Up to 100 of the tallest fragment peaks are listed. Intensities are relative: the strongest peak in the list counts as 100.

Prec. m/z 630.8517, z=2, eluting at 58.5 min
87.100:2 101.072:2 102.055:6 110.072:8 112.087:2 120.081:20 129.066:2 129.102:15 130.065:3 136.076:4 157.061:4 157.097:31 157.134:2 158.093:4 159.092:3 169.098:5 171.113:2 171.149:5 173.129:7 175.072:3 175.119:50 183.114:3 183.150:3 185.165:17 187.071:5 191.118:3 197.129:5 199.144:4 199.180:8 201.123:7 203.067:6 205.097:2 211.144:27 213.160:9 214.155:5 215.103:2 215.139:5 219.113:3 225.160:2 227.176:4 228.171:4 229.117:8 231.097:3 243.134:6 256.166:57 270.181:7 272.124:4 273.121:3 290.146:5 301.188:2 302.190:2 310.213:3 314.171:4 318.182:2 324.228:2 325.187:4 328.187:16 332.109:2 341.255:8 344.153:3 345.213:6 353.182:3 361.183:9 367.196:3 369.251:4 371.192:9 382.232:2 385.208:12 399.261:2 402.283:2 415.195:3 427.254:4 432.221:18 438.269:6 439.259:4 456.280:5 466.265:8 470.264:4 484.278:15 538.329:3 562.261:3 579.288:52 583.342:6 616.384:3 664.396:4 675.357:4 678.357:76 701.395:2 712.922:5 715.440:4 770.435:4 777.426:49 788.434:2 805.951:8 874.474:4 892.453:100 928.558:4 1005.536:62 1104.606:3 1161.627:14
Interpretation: VGVLDVVFAADR (firm, 99%)
PTMs: none
Error: +1.2 ppm
Intensity explained: 76%
Protein's organism: Frankia alni
Ion assignments:
* 175.119 = y1 +R
* 290.146 = y2 +D
* 361.183 = y3 +A
* 432.221 = y4 +A
* 579.288 = y5 +F
* 678.357 = y6 +V
* 777.426 = y7 +V
* 892.453 = y8 +D
* 1005.536 = y9 +L
* 1104.606 = y10 +V
* 1161.627 = y11 +G
* 157.097 = b2 +VG
* 256.166 = b3 +V
* 369.251 = b4 +L
* 484.278 = b5 +D
* 583.342 = b6 +V
* 158.093 = y1-NH3
* 273.121 = y2-NH3
* 344.153 = y3-NH3
* 415.195 = y4-NH3
* 562.261 = y5-NH3
* 466.265 = b5-H2O
* 129.102 = a2
* 228.171 = a3
* 341.255 = a4
* 456.280 = a5
* 171.149 = int. VV-CO
* 185.165 = int. VL-CO
* 187.071 = int. AD
* 191.118 = int. FA-CO
* 199.144 = int. VV
* 201.123 = int. LD-CO
* 213.160 = int. VL
* 215.103 = int. DV
* 219.113 = int. FA
* 229.117 = int. LD
* 270.181 = int. GVL
* 314.171 = int. DVV
* 318.182 = int. VFA
* 328.187 = int. VLD
* 385.208 = int. GVLD
* 427.254 = int. VLDV
* 112.087 = Imm-R-NH3
* 120.081 = Imm-F

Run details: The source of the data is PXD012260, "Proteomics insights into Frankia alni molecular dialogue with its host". Taxonomy: Frankia alni ACN14a. Protease used: trypsin. The peptides were measured on Q Exactive.